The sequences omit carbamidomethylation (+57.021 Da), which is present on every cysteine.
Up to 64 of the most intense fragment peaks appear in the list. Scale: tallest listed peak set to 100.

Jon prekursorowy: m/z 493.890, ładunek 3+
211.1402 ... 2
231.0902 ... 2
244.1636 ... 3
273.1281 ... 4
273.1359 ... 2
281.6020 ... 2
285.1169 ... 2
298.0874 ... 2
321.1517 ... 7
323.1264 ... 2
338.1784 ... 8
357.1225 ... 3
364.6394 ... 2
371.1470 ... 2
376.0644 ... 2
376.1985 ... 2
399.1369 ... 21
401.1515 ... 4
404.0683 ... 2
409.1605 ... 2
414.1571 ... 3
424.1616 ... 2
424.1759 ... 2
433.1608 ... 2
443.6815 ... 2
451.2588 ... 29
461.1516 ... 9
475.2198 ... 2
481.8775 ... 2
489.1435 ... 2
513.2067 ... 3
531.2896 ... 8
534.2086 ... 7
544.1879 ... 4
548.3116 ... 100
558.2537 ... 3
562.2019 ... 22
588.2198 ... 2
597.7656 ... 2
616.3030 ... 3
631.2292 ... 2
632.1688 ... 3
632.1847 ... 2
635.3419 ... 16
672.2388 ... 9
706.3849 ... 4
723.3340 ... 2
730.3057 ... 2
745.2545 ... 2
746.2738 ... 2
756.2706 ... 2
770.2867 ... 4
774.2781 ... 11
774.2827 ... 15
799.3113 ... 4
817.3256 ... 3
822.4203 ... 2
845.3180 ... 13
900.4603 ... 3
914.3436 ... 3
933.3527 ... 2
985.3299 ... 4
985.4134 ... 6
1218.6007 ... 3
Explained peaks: 338.1784 y2+; 451.2588 y3+; 548.3116 y4+; 635.3419 y5+; 706.3849 y6+; 1218.6007 y10+; 399.1369 b3+; 562.2019 b4+; 281.6020 b4++; 774.2827 b6+; 845.3180 b7+; 321.1517 y2-NH3+; 531.2896 y4-NH3+; 900.4603 y8-H2O+; 544.1879 b4-H2O+; 756.2706 b6-H2O+; 414.1571 b7-H2O++; 914.3436 b8-H2O+; 371.1470 a3+; 534.2086 a4+; 817.3256 a7+; 211.1402 int PI; 461.1516 int CHY; 513.2067 int HYPD
Candidate peptides:
  TCHYPDASPIYR | 99%
Calculated mass: 1478.6612 Da; Cleavages seen: 8 of 11; Observed mass: 1478.648 Da; Order taken from the database: T1-C2, P5-D6, Y11-R12

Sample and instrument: Cleavage enzyme: trypsin.